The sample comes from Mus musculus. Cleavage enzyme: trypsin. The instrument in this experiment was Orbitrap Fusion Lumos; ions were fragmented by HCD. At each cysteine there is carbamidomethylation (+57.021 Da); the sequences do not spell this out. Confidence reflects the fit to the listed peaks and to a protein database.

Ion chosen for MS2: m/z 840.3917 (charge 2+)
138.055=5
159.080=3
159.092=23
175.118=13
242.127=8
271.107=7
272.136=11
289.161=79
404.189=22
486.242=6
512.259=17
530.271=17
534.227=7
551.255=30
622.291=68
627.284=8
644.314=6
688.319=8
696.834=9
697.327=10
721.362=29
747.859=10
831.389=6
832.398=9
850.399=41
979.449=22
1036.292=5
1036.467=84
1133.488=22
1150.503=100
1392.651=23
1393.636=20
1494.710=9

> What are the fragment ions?
y1: 175.118
y2: 289.161
y3: 404.189
y4: 551.255
y5: 622.291
y6: 721.362
y7: 850.399
y8: 979.449
y9: 1036.467
y10: 1150.503
y11: 1392.651
y11++: 696.834
b3: 530.271
b4: 644.314
y2-NH3: 272.136
y4-NH3: 534.227
y7-H2O: 832.398
y10-NH3: 1133.488
y11-NH3++: 688.319
b3-H2O: 512.259
b4-NH3: 627.284
parent-H2O++: 831.389
Imm-W: 159.092

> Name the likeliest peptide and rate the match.
WTK[GG]NGEEVAFDNR 99%

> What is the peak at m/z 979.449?
m/z 979.449 is identified as y8, representing the last 8 residues (EEVAFDNR), charge 1+.